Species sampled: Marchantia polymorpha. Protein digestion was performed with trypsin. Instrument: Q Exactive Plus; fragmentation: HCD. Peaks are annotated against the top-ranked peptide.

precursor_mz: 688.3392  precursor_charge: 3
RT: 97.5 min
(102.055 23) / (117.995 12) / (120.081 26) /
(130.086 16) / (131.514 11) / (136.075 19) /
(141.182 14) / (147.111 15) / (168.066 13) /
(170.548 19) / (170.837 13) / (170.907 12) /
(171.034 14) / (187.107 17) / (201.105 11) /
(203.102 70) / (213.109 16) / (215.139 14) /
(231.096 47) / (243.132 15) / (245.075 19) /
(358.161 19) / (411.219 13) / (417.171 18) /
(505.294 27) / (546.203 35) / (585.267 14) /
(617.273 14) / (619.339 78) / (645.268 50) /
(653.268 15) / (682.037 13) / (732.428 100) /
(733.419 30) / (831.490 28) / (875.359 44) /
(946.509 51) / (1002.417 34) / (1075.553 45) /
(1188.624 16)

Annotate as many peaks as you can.
147.111 = y1 +K, 505.294 = y5, 619.339 = y6 +N, 732.428 = y7 +L, 831.490 = y8 +V, 946.509 = y9 +D, 1075.553 = y10 +E, 1188.624 = y11 +L, 231.096 = b2 +TE, 875.359 = b8, 130.086 = y1-NH3, 203.102 = a2, 215.139 = TI internal, 243.132 = LE internal, 245.075 = ED internal, 358.161 = LED internal, 546.203 = PMMGE internal, 645.268 = PMMGEV internal, 102.055 = E immonium

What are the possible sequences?
1) TEPMMGEVLEDVLNSGTIK (0.99)

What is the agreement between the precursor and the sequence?
Calculated m/z 688.3394 implies an error of -0.2 ppm.

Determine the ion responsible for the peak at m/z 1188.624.
mz=1188.624; ion=y11; description=the last 11 residues (LEDVLNSGTIK), charge 1+